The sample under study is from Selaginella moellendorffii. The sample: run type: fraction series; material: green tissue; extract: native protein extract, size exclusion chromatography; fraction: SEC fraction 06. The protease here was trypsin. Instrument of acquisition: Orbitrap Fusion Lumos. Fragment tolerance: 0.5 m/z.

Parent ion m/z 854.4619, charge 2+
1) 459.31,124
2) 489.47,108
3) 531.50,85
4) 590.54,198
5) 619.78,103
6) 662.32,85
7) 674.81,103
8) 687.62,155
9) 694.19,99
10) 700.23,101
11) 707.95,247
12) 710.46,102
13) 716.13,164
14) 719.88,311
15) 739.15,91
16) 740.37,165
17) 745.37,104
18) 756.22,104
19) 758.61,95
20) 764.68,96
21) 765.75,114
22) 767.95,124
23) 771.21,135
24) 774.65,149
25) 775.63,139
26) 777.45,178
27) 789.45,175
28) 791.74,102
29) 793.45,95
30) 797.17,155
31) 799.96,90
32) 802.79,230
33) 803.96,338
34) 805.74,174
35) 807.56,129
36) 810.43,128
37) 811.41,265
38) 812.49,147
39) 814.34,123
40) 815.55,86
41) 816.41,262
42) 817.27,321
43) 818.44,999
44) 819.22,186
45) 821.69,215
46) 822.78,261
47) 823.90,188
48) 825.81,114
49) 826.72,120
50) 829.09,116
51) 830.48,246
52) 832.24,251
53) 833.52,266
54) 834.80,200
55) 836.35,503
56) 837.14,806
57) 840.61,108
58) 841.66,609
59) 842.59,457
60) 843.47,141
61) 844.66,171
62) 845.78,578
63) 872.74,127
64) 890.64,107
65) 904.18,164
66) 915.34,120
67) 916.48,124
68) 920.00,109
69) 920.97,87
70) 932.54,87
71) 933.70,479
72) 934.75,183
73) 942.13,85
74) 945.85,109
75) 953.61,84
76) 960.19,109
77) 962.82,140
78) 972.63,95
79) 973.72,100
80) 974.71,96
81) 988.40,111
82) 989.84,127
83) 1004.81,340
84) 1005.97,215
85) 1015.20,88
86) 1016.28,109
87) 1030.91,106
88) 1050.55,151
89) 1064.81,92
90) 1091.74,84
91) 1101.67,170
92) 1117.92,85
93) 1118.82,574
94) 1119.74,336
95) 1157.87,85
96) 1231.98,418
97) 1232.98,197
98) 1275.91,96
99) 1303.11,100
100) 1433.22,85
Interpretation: LYTVLNADVETTLQK 0.99
Modified residues: none; Monoisotopic mass: 1706.9091 Da; Matched intensity: 29%; Cleavages seen: 7 of 14; Neutral mass: 1706.909 Da; Residues whose order the peaks leave open: L1-V4, E10-T11, T12-K15
Ion assignments: 818.44 y7; 845.78 precursor-H2O 2+; 1118.82 y10; 933.70 y8; 1231.98 y11; 1004.81 y9; 1119.74 y10 13C; 719.88 y6; 1005.97 y9 13C; 590.54 y5 or b5; 1232.98 y11 13C; 934.75 y8 13C; 687.62 b6-NH3; 872.74 b8-H2O; 989.84 b9; 489.47 y4; 890.64 b8; 758.61 b7-NH3